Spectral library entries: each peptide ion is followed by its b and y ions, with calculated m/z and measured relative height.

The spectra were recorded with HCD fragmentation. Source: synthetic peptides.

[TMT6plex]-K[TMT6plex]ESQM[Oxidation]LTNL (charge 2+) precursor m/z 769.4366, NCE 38
466.284; 100.0 [b4^2]
539.802; 85.2 [b5^2]
596.344; 35.2 [b6^2]
646.868; 25.9 [b7^2]
931.561; 25.9 [b4]
246.145; 14.8 [y2]
587.428; 13.0 [b1]
703.889; 13.0 [b8^2]
716.471; 11.1 [b2]
803.503; 9.3 [b3]
347.193; 7.4 [y3]
1078.597; 7.4 [b5]
1191.681; 3.7 [b6]

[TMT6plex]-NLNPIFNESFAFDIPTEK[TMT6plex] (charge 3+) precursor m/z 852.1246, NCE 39
703.419; 100.0 [y4]
571.340; 67.0 [b3]
781.477; 50.0 [b5]
376.276; 26.0 [y1]
928.545; 23.0 [b6]
606.366; 16.0 [y3]
505.318; 14.0 [y2]
457.297; 12.0 [b2]
668.393; 12.0 [b4]
816.503; 11.0 [y5]
931.530; 9.0 [y6]
1042.588; 8.0 [b7]
344.213; 7.0 [b1]
352.213; 7.0 [y4^2]
1078.598; 7.0 [y7]
1171.631; 5.0 [b8]
1258.663; 3.0 [b9]

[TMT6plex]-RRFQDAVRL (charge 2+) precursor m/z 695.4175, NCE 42
458.309; 100.0 [y4]
629.870; 74.5 [b8^2]
466.767; 68.6 [b5^2]
551.820; 19.6 [b7^2]
932.526; 19.6 [b5]
386.271; 17.7 [b1]
848.462; 15.7 [y7]
1102.632; 15.7 [b7]
817.499; 13.7 [b4]
288.203; 11.8 [y2]
409.253; 11.8 [b4^2]
502.285; 11.8 [b6^2]
502.785; 11.8 [y8^2]
1004.564; 9.8 [y8]
573.336; 7.8 [y5]
387.271; 5.9 [y3]
542.372; 3.9 [b2]
701.394; 3.9 [y6]
132.102; 2.0 [y1]

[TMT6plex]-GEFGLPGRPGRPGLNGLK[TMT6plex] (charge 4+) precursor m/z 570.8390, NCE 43
620.324; 100.0 [b4]
376.276; 64.0 [y1]
416.234; 52.0 [b2]
619.383; 42.0 [y10^2]
733.408; 31.0 [b5]
563.303; 28.0 [b3]
546.381; 26.0 [y3]
660.424; 15.0 [y4]
522.295; 14.0 [b8^2]
927.582; 12.0 [y7]
489.360; 11.0 [y2]
287.192; 10.0 [b1]
516.649; 6.0 [y13^3]
464.295; 4.0 [y7^2]
599.333; 3.0 [b10^2]
773.508; 3.0 [y5]
774.470; 3.0 [y13^2]
451.924; 2.0 [b11^3]
573.351; 2.0 [y15^3]
597.999; 2.0 [b16^3]
830.530; 2.0 [y6]
887.482; 2.0 [b7]
542.345; 1.0 [y8^2]
554.344; 1.0 [y14^3]
578.992; 1.0 [b15^3]
665.388; 1.0 [y17^3]
677.383; 1.0 [b11^2]

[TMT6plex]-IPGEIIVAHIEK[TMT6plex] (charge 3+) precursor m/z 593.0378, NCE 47
343.254; 100.0 [b1]
626.371; 83.0 [b4]
505.318; 71.0 [y2]
739.455; 54.0 [b5]
376.276; 48.0 [y1]
618.402; 46.0 [y3]
852.539; 18.0 [b6]
378.234; 13.0 [y4^2]
755.461; 12.0 [y4]
826.498; 9.0 [y5]
497.328; 8.0 [b3]
951.608; 5.0 [b7]
925.567; 3.0 [y6]
1022.645; 3.0 [b8]
413.753; 2.0 [y5^2]
440.307; 1.0 [b2]
463.287; 1.0 [y6^2]

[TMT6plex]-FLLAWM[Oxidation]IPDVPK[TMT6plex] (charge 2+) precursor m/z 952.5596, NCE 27
473.328; 100.0 [y2]
784.477; 83.0 [y5]
572.397; 70.2 [y3]
674.444; 44.7 [b4]
603.407; 36.2 [b3]
1120.643; 27.7 [b7]
490.323; 23.4 [b2]
860.523; 21.3 [b5]
1007.559; 17.0 [b6]
377.239; 14.9 [b1]
897.561; 14.9 [y6]
1332.722; 12.8 [b9]
376.276; 8.5 [y1]
1044.596; 8.5 [y7]
1230.675; 8.5 [y8]
1431.791; 8.5 [b10]
1301.713; 6.4 [y9]
687.424; 2.1 [y4]

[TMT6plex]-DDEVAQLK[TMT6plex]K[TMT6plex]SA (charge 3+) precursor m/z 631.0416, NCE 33
460.224; 100.0 [b2]
716.450; 74.0 [y9^2]
589.267; 60.0 [b3]
345.197; 57.0 [b1]
651.929; 46.0 [y8^2]
534.345; 45.0 [y3]
602.395; 44.0 [y7^2]
773.964; 41.0 [y10^2]
688.335; 39.0 [b4]
679.390; 35.0 [b8^2]
759.372; 33.0 [b5]
566.876; 32.0 [y6^2]
502.847; 30.0 [y5^2]
887.431; 26.0 [b6]
446.305; 18.0 [y4^2]
891.603; 15.0 [y4]
1000.515; 9.0 [b7]
1203.782; 7.0 [y7]
1132.745; 5.0 [y6]

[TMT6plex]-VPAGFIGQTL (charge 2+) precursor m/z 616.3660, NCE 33
701.418; 100.0 [b5]
814.502; 43.0 [b6]
233.150; 29.0 [y2]
329.239; 29.0 [b1]
871.524; 25.0 [b7]
554.350; 23.0 [b4]
999.582; 17.0 [b8]
132.102; 6.0 [y1]
497.328; 5.0 [b3]
361.208; 2.0 [y3]
531.314; 2.0 [y5]
903.493; 1.0 [y9]

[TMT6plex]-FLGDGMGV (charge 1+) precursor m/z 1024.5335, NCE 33
662.371; 100.0 [b4]
377.239; 66.0 [b1]
490.323; 43.0 [b2]
719.393; 31.0 [b5]
850.433; 25.0 [b6]
547.344; 18.0 [b3]
907.455; 16.0 [b7]
648.302; 5.0 [y7]

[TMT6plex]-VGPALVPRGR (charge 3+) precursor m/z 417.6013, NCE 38
554.350; 100.0 [b4]
461.783; 79.6 [y9^2]
386.260; 59.2 [b2]
667.434; 41.8 [b5]
485.294; 38.8 [y4]
433.272; 23.5 [y8^2]
243.151; 22.4 [y4^2]
329.239; 18.4 [b1]
175.119; 14.3 [y1]
232.140; 14.3 [y2]
292.685; 8.2 [y5^2]
584.363; 8.2 [y5]
922.558; 5.1 [y9]
349.227; 4.1 [y6^2]
697.447; 4.1 [y6]
768.484; 4.1 [y7]
483.313; 3.1 [b3]
510.332; 2.0 [b8^2]
865.537; 2.0 [y8]
384.746; 1.0 [y7^2]
388.242; 1.0 [y3]